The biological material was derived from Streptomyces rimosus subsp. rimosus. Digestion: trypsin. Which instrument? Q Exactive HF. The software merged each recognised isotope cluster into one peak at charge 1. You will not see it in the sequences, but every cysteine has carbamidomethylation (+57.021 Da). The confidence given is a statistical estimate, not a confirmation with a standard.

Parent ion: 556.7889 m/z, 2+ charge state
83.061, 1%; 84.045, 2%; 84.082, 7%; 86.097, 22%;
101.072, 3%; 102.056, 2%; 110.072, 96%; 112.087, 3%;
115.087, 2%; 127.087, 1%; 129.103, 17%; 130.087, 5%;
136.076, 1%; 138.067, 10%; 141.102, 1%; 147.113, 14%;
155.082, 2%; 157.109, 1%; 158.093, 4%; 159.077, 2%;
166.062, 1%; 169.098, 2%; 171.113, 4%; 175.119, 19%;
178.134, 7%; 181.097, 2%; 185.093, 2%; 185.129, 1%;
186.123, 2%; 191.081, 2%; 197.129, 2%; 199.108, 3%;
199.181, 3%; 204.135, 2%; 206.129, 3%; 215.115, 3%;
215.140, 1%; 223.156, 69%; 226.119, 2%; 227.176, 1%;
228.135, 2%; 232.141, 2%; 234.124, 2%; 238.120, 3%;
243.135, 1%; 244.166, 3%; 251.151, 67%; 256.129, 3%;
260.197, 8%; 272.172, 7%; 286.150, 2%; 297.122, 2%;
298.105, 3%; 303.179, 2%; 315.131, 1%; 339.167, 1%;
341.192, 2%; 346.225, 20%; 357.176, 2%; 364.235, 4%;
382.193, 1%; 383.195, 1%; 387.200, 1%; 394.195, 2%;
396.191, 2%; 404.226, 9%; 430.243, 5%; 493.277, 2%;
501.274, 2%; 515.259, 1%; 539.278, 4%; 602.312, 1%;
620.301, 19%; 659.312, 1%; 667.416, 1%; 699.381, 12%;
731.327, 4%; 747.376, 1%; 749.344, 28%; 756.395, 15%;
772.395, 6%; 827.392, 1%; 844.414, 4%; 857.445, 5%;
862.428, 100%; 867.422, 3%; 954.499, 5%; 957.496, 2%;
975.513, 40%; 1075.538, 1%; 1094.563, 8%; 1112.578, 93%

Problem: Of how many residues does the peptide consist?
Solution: The peptide has 10 residues.

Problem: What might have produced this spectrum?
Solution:
#1 HLLESETAGR | confident

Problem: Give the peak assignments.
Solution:
175.119  y1
232.141  y2
303.179  y3
404.226  y4
620.301  y6
749.344  y7
862.428  y8
975.513  y9
251.151  b2
364.235  b3
493.277  b4
157.109  y1-H2O
158.093  y1-NH3
215.115  y2-NH3
286.150  y3-NH3
387.200  y4-NH3
515.259  y5-H2O
731.327  y7-H2O
844.414  y8-H2O
957.496  y9-H2O
346.225  b3-H2O
223.156  a2
1112.578  prec
199.181  internal LL-CO
215.140  internal LE-CO
227.176  internal LL
243.135  internal LE
84.045  immonium E-H2O
86.097  immonium L/I
102.056  immonium E
110.072  immonium H
112.087  immonium R-NH3